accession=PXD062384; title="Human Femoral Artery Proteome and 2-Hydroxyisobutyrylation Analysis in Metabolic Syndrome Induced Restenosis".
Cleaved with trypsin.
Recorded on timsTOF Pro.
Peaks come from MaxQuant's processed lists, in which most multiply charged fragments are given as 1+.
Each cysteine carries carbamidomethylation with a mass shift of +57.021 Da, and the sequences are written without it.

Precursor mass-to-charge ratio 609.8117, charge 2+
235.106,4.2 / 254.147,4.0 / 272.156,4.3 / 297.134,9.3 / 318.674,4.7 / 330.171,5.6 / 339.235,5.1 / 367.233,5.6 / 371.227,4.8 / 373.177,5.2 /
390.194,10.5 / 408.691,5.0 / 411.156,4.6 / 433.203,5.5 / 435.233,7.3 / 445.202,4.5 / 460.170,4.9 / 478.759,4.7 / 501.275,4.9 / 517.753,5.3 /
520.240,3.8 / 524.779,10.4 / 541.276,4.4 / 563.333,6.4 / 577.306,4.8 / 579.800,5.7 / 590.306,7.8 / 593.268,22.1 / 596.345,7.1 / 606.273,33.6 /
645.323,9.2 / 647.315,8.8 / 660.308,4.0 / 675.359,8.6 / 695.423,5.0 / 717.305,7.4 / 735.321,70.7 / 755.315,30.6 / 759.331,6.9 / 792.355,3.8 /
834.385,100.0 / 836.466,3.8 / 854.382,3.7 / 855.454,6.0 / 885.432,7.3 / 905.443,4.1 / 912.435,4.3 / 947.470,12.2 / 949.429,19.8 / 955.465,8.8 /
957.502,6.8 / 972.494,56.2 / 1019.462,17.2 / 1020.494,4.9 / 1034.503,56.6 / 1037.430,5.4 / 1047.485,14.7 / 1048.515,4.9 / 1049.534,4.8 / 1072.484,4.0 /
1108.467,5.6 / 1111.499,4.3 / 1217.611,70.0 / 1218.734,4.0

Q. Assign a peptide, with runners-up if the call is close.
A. ALSIVESEQDK (high)

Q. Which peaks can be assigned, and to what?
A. 834.385 y7, 735.321 y6, 1034.503 y9, 606.273 y5, 947.470 y8, 390.194 y3, 717.305 y6-H2O, 957.502 b9, 367.233 b4-H2O, 517.753 y9²⁺, 373.177 y3-NH3, 408.691 y7-H2O²⁺, 460.170 internal-SEQD, 272.156 b3, 254.147 b3-H2O

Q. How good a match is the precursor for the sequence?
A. The computed m/z is 609.8142; the error is therefore -4.2 ppm.

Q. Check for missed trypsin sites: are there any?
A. No missed cleavages.

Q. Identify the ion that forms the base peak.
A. Ion y7 is the peak at m/z 834.385: the last 7 residues (VESEQDK), charge 1+.

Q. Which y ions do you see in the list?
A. y3, y5, y6, y7, y8 and y9.